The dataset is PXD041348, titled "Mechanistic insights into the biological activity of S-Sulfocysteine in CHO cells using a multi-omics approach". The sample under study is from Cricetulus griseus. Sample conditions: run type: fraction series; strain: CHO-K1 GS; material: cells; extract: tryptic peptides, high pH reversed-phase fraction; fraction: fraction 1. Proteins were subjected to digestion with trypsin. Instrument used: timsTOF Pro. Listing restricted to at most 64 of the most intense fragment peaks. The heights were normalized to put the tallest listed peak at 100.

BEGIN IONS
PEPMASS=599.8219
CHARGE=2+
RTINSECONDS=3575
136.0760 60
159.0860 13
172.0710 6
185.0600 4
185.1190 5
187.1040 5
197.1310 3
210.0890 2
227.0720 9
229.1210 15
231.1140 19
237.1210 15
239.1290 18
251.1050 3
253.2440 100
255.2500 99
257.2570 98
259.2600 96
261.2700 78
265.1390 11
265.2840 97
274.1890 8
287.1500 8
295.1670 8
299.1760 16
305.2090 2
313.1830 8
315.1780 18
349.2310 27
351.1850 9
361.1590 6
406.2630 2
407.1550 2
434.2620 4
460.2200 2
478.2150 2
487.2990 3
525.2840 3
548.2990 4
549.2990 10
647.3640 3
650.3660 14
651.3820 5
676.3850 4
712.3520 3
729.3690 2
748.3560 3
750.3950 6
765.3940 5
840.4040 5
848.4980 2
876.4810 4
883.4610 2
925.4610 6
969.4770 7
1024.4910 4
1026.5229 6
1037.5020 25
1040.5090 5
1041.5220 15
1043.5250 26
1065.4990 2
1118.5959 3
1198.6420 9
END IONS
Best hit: (+304.21)-EDYQALR (40%)
Annotated peaks:
y4: 487.2990
y5: 650.3660
y6: 765.3940
b1: 434.2620
b3: 712.3520
b4: 840.4040
y6-NH3: 748.3560
a1: 406.2630
prec: 1198.6420
immonium Y: 136.0760